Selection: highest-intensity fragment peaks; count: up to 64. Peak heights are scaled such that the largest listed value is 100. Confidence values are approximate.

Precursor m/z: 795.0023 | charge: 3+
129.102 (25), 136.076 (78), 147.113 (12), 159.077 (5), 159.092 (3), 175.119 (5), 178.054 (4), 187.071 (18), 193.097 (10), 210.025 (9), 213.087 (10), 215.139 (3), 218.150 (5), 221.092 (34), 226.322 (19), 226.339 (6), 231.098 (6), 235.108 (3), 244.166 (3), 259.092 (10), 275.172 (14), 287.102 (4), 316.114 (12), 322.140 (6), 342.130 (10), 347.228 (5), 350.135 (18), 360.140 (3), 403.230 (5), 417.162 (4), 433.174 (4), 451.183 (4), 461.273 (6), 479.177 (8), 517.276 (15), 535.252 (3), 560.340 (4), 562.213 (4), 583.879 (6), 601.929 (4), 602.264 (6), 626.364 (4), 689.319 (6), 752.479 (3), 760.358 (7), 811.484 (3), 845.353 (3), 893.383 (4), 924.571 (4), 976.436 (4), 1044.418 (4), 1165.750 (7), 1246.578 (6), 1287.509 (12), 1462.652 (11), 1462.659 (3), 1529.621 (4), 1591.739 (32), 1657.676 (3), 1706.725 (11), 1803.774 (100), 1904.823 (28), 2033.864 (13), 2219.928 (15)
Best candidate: YGEETPDESENRSEAGDNQGAK (confidence 99%)
Modified residues: none
Theoretical neutral mass: 2381.9844 Da
Mass error: +0.3 ppm
Backbone bonds with an ion: 16 of 21
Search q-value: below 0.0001
Precursor neutral mass: 2381.985 Da
Order not fixed by the main ion series: D7-E8, S9-E10, N11-R12, S13-E14, G16-D17
What each peak is:
129.102 25 y1-H2O
136.076 78 immonium Y
147.113 12 y1
159.077 5 internal GE-CO
159.092 3 n/a
175.119 5 n/a
178.054 4 n/a
187.071 18 internal GE
193.097 10 a2
210.025 9 n/a
213.087 10 internal PD
215.139 3 n/a
218.150 5 y2
221.092 34 b2
226.322 19 n/a
226.339 6 n/a
231.098 6 internal ET
235.108 3 n/a
244.166 3 n/a
259.092 10 internal EE
275.172 14 y3
287.102 4 n/a
316.114 12 internal GEE
322.140 6 a3
342.130 10 internal PDE
347.228 5 n/a
350.135 18 b3
360.140 3 internal EET
403.230 5 y4
417.162 4 internal GEET
433.174 4 n/a
451.183 4 a4
461.273 6 n/a
479.177 8 b4
517.276 15 y5
535.252 3 n/a
560.340 4 n/a
562.213 4 b5-H2O
583.879 6 n/a
601.929 4 n/a
602.264 6 n/a
626.364 4 n/a
689.319 6 y7
752.479 3 n/a
760.358 7 y8
811.484 3 n/a
845.353 3 y16-NH3++
893.383 4 y17-H2O++
924.571 4 n/a
976.436 4 y10
1044.418 4 n/a
1165.750 7 n/a
1246.578 6 y12
1287.509 12 n/a
1462.652 11 y14
1462.659 3 n/a
1529.621 4 n/a
1591.739 32 n/a
1657.676 3 n/a
1706.725 11 y16
1803.774 100 y17
1904.823 28 y18
2033.864 13 y19
2219.928 15 y21

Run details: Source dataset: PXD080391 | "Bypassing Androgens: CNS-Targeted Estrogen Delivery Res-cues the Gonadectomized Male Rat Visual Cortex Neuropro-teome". Organism of origin: Rattus norvegicus. Protein digestion was performed with trypsin. Note that the instrument was Orbitrap Exploris 480.